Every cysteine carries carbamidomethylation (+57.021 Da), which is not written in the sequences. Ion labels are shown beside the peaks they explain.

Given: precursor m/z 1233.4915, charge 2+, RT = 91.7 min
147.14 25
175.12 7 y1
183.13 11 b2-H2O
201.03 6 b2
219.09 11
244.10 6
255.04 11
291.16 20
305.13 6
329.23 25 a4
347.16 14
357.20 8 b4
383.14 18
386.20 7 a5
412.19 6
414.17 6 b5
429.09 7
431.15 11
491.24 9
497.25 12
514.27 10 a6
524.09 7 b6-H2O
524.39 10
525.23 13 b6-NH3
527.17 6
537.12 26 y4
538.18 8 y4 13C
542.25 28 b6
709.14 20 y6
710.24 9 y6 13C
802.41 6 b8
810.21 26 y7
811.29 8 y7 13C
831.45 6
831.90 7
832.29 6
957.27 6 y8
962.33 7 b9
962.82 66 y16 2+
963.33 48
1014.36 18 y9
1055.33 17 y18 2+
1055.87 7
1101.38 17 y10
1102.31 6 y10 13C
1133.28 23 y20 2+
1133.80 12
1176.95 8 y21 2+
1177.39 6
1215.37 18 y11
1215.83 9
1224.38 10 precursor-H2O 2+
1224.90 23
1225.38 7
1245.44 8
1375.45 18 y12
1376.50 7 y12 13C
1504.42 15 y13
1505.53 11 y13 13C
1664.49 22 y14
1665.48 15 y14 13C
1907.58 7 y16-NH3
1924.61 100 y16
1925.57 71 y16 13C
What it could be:
- LSGVGQPYCECNSGFTGDSCDR, probability 99%
PTMs: only the fixed ones
Molecular formula: C98H148N30O39S3
Share of listed intensity explained: 69%
Bonds covered: 16 of 21
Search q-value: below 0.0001
Species: Mus musculus
Precursor neutral mass: 2464.968 Da
Order taken from the database: G3-V4, P7-Y8, G17-D18, S19-D21

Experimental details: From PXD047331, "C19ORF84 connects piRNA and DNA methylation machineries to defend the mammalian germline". Organism of origin: Mus musculus. The proteins underwent trypsin digestion. Tandem mass spectra were obtained on Orbitrap Fusion Lumos by means of HCD fragmentation. Expect fragment mass errors of up to 0.5 m/z.